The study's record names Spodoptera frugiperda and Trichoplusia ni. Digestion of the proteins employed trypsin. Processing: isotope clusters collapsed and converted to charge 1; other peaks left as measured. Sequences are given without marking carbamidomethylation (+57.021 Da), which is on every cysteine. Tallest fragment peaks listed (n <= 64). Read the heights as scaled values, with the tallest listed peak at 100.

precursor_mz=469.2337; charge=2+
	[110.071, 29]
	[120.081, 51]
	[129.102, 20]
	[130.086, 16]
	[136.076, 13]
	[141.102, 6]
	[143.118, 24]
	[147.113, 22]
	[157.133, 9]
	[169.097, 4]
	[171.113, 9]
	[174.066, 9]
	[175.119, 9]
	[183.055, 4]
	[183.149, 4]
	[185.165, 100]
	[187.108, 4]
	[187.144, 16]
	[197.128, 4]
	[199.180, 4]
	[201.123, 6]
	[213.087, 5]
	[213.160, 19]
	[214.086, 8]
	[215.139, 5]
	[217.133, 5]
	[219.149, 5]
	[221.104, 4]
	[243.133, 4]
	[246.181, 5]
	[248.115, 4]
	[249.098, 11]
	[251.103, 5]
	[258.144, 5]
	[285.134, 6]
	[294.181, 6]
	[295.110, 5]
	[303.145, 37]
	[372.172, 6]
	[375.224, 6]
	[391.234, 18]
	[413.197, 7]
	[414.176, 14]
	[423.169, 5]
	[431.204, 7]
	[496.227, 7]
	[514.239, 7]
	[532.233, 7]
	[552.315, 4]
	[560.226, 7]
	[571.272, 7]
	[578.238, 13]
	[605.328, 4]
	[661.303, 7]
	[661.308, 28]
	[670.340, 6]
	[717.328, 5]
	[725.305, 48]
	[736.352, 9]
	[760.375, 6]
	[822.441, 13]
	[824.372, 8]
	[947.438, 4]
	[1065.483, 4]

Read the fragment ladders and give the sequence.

The precursor ion (m/z 469.2337, charge 2+) has a neutral mass of 936.453 Da.

The y ladder begins at 19.018 (water plus a proton) and is read from the C-terminus:
y2 303.145: +284.127 = possibly F + H (order not shown)
y3 431.204: +128.059 = Q
y4 578.238: +147.034 = M(+15.99)
y5 725.305: +147.067 = F
y6 824.372: +99.067 = V
Delta (MH+ - last y): 113.09 = L/I

So far the sequence reads LVFM[Oxidation]Q[284.127 Da], with masses in place of the unread parts. L stands for leucine or isoleucine, which have the same mass.

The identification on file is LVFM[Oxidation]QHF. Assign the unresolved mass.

HF weighs 284.127, for the gap of 284.127.
The peptide's calculated mass is 936.453 Da.

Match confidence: almost certain, 99%
Labelled peaks: 110.071 -> H immonium, 120.081 -> F immonium, 185.165 -> a2, 213.160 -> b2, 285.134 -> y2-H2O, 295.110 -> internal FM[Oxidation], 303.145 -> y2, 414.176 -> y3-NH3, 423.169 -> internal FM[Oxidation]Q, 431.204 -> y3, 514.239 -> y4-CH4SO, 560.226 -> y4-H2O, 578.238 -> y4, 661.308 -> y5-CH4SO, 725.305 -> y5, 760.375 -> y6-CH4SO, 824.372 -> y6